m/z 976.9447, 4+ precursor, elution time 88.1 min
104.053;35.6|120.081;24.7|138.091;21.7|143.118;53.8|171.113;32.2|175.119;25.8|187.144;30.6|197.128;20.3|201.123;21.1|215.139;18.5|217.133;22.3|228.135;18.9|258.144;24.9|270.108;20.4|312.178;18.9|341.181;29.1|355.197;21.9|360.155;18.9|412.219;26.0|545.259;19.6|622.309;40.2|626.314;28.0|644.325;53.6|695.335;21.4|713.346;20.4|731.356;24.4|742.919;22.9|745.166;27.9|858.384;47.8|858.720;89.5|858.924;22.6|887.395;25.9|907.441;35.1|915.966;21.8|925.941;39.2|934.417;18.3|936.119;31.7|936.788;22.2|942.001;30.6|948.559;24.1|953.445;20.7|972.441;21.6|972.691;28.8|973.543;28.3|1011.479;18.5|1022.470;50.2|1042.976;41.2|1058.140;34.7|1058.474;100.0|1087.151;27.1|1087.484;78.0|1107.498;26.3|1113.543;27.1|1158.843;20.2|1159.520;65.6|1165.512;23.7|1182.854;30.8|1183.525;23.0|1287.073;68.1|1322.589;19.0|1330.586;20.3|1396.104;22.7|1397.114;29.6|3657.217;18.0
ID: GLSTADVSPNGIM[+15.9949]SPFDESM[+15.9949]TSLNLYHTGIDFYHR
Probability correct: 0.85
Monoisotopic mass: 3903.7720 Da
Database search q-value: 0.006
Neutral mass: 3903.750 Da
Residues whose order the peaks leave open: G1-L2, T4-D6, P9-I12, M13-T28, G29-D31, F32-Y33
Matched peaks:
ion	m/z
y1	175.119
y2	312.178
y4	622.309
y7	907.441
y23++	1397.114
y33++++	934.417
b2	171.113
b3	258.144
b6	545.259
b7	644.325
b8	731.356
b4-H2O	341.181
b5-H2O	412.219
b7-H2O	626.314
b8-H2O	713.346
a2	143.118
p-H2O++++	972.441
p-NH3++++	972.691
PFD internal	360.155
imm(M)	104.053
imm(F)	120.081

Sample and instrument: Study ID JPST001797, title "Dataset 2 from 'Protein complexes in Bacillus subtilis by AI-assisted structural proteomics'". Sampled organism(s): Bacillus subtilis subsp. subtilis str. 168. Digest: trypsin. Spectra from Q Exactive HF.